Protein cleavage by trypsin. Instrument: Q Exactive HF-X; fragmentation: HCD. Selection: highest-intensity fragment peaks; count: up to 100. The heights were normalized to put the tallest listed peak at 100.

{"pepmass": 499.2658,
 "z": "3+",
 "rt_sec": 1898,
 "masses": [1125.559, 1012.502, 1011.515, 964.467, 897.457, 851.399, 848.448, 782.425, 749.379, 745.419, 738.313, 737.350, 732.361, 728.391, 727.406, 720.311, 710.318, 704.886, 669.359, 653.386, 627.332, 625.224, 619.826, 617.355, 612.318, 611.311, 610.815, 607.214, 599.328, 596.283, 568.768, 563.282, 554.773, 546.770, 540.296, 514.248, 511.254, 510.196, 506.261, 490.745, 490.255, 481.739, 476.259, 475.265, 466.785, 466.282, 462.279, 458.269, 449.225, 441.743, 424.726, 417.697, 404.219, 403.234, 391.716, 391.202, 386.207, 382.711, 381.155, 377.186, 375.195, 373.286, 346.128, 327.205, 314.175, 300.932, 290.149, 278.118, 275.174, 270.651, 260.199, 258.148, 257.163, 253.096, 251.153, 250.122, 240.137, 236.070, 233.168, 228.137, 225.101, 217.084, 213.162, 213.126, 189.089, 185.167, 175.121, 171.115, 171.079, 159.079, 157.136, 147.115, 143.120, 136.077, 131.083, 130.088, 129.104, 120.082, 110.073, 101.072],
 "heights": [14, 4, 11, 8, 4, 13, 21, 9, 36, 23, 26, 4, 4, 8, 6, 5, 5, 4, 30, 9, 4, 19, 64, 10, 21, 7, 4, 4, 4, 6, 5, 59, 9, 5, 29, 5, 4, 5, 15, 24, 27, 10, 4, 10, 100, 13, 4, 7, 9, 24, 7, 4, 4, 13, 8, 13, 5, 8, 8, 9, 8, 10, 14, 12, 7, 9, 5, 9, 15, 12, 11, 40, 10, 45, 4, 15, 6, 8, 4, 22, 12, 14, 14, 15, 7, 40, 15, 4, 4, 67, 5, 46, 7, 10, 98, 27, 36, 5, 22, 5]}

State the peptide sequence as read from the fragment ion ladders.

From precursor m/z 499.2658 and charge 3+, the neutral mass comes to 1494.776 Da.

The y ions, taken from the C-terminus, build up from water plus a proton (19.018):
y1 147.115: +128.097 = K
y2 275.174: +128.059 = Q
y3 404.219: +129.045 = E
y5 612.318: +208.099 = a gap consistent with A + H
y6 749.379: +137.061 = H
y7 848.448: +99.069 = V
y8 1011.515: +163.067 = Y
y9 1125.559: +114.044 = N
MH+ minus the last y ion: 370.22 = unidentified residues

b ions in order from the N-terminus, measured from a proton (1.007):
b2 159.079: +158.072 = a gap consistent with A + S, or G + T
b3 258.148: +99.069 = V

Between the cleavages of b 258.148 and y 1125.559, by the precursor mass: 113.08 = L/I

What the steps support is <gap 158.072>VLNYVH<gap 208.099>EQK; they leave the rest open. Each L may be isoleucine.

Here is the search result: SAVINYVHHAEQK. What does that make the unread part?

158.072: SA, 158.069 by calculation
208.099: HA, 208.096 by calculation
Calculated mass 1494.758 Da; observed 1494.776 Da.

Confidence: 0.99
Fragment matches: 101.07 = immonium Q | 110.07 = immonium H | 129.10 = y1-H2O | 130.09 = y1-NH3 | 131.08 = a2 | 136.08 = immonium Y | 143.12 = int AV-CO | 147.12 = y1 | 159.08 = b2 | 171.12 = int AV | 185.17 = int VI-CO | 213.16 = int VI | 228.14 = int IN | 240.14 = b3-H2O | 250.12 = int NY-CO | 257.16 = y2-H2O | 258.15 = b3 | 275.17 = y2 | 278.12 = int NY | 327.21 = int VIN | 375.20 = y6^2 | 377.19 = int NYV | 386.21 = y3-H2O | 391.20 = int INY | 404.22 = y3 | 424.73 = y7^2 | 506.26 = y8^2 | 514.25 = int NYVH | 554.77 = y9-NH3^2 | 563.28 = y9^2 | 610.82 = y10-H2O^2 | 611.31 = b11^2 | 612.32 = y5 | 619.83 = y10^2 | 669.36 = y11^2 | 704.89 = y12^2 | 749.38 = y6 | 848.45 = y7 | 1011.52 = y8 | 1125.56 = y9
Likely interfering peptide: TDELHIDR (2+), giving 175.12 = y1 | 217.08 = b2 | 290.15 = y2 | 346.13 = b3 | 403.23 = y3 | 540.30 = y4 | 653.39 = y5 | 782.43 = y6 | 897.46 = y7